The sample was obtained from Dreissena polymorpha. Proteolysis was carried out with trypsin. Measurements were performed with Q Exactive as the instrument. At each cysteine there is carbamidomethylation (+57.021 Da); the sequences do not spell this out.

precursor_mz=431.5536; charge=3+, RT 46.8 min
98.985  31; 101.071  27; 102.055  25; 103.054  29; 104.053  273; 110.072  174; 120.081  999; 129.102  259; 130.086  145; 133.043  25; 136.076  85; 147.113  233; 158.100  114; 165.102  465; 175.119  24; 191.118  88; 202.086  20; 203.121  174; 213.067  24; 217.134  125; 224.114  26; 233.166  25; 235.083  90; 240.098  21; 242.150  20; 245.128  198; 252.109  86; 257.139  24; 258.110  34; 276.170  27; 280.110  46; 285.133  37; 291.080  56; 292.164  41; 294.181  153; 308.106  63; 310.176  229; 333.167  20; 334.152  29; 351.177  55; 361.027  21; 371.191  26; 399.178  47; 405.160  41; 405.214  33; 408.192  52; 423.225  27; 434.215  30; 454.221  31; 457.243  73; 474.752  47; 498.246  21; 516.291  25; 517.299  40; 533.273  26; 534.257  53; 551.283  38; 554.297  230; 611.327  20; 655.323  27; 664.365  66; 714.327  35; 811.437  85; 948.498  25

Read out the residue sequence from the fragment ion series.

The neutral mass is 1291.639 Da for the 3+ precursor at m/z 431.5536.

y ions read from the C-terminal end; the starting point is water plus a proton (19.018):
y1 147.113: +128.095 = K
y2 294.181: +147.068 = F
y3 423.225: +129.044 = E
y4 551.283: +128.058 = Q
y5 664.365: +113.082 = L/I
y6 811.437: +147.072 = F
y7 948.498: +137.061 = H
Last y ion to whole peptide (MH+): 344.15 = a stretch of undetermined residues

Result: <gap 344.15>HFLQEFK, incomplete where a mass is shown. L is written for L/I.

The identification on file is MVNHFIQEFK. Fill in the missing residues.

344.15 = MVN (calculated 344.152)
Peptide mass: 1291.638 Da (calculated).

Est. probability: 99%
Matched peaks:
| m/z | ion |
|---|---|
| 147.113 | y1 +K |
| 294.181 | y2 +F |
| 423.225 | y3 +E |
| 551.283 | y4 +Q |
| 664.365 | y5 +I |
| 811.437 | y6 +F |
| 948.498 | y7 +H |
| 474.752 | y7++ |
| 129.102 | y1-H2O |
| 130.086 | y1-NH3 |
| 276.170 | y2-H2O |
| 405.214 | y3-H2O |
| 533.273 | y4-H2O |
| 534.257 | y4-NH3 |
| 203.121 | a2 |
| 224.114 | int. NH-CO |
| 240.098 | int. QE-H2O |
| 242.150 | int. IQ |
| 252.109 | int. NH |
| 257.139 | int. HF-CO |
| 258.110 | int. QE |
| 285.133 | int. HF |
| 351.177 | int. VNH |
| 371.191 | int. IQE |
| 399.178 | int. NHF |
| 498.246 | int. VNHF |
| 101.071 | immonium Q |
| 102.055 | immonium E |
| 104.053 | immonium M |
| 110.072 | immonium H |
| 120.081 | immonium F |